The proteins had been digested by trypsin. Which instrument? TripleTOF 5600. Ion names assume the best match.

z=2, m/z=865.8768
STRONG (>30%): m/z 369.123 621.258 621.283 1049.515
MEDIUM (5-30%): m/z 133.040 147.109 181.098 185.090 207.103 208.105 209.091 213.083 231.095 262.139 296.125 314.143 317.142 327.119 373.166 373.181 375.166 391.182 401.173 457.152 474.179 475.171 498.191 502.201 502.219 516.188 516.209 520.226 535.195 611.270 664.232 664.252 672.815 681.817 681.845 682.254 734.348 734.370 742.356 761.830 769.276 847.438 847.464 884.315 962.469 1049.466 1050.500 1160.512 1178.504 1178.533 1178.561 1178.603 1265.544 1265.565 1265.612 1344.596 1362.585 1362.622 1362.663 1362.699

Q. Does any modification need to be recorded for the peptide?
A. Yes, the peptide is modified: cyclisation to pyroglutamate on the N-terminus and carbamidomethylation on C3.

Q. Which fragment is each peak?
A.
mz,ion
262.14,y2+ +DK
391.18,y3+ +E
520.23,y4+ +E
621.28,y5+ +T
734.35,y6+ +I
847.44,y7+ +I
962.47,y8+ +D
1049.52,y9+ +S
1178.53,y10+ +E
1265.57,y11+ +S
1362.62,y12+ +P
681.82,y12++
761.83,y13++ +C(cam)
209.09,b2+ +(pyro)-QP
369.12,b3+ +C(cam)
682.25,b6+ +PSE
769.28,b7+ +S
884.32,b8+ +D
373.17,y3-H2O+
502.22,y4-H2O+
1160.51,y10-H2O+
1344.60,y12-H2O+
672.82,y12-H2O++
535.20,b5-H2O+
664.23,b6-H2O+
181.10,a2+
185.09,internal PS
231.10,internal TE

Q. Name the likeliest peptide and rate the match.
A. (pyro)-QPC(cam)PSESDIITEEDK, confident, 99%

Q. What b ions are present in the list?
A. b2, b3, b6, b7 and b8.

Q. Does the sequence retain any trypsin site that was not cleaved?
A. No.

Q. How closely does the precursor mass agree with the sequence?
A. The calculated m/z comes out at 865.8749, for an error of +2.2 ppm.